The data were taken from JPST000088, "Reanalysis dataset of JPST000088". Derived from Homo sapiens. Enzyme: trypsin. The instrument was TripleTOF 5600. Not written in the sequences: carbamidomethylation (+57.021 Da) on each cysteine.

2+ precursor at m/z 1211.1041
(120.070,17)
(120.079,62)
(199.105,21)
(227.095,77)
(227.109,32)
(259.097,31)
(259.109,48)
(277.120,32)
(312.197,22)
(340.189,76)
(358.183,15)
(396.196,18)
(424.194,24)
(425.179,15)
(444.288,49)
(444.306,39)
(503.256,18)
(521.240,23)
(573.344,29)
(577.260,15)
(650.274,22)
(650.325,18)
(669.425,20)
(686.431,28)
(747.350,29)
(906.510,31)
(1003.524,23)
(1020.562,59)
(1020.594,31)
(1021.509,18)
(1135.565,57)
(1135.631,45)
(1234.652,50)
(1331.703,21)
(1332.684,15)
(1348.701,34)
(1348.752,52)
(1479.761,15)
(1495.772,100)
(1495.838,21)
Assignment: [Acetyl]-SFFPELYFNVDNGYLEGLVR (99%)
PTMs: acetylation on the N-terminus
Molecular formula: C115H161N25O33
Precursor error: +10.2 ppm
Matched intensity: 59%
Taxon: Homo sapiens
Order not shown by the fragments: S1-F2, L6-Y7, G13-Y14, G17-R20
Peak identities:
(120.070,17) "unknown"
(120.079,62) "immonium F"
(199.105,21) "unknown"
(227.095,77) "unknown"
(227.109,32) "unknown"
(259.097,31) "unknown"
(259.109,48) "b2-H2O"
(277.120,32) "b2"
(312.197,22) "unknown"
(340.189,76) "int(PEL)"
(358.183,15) "unknown"
(396.196,18) "a3"
(424.194,24) "b3"
(425.179,15) "unknown"
(444.288,49) "y4"
(444.306,39) "unknown"
(503.256,18) "int(PELY)"
(521.240,23) "b4"
(573.344,29) "y5"
(577.260,15) "unknown"
(650.274,22) "b5"
(650.325,18) "int(PELYF)"
(669.425,20) "unknown"
(686.431,28) "y6"
(747.350,29) "unknown"
(906.510,31) "y8"
(1003.524,23) "y9-NH3"
(1020.562,59) "y9"
(1020.594,31) "unknown"
(1021.509,18) "unknown"
(1135.565,57) "y10"
(1135.631,45) "unknown"
(1234.652,50) "y11"
(1331.703,21) "unknown"
(1332.684,15) "unknown"
(1348.701,34) "y12"
(1348.752,52) "unknown"
(1479.761,15) "unknown"
(1495.772,100) "y13"
(1495.838,21) "unknown"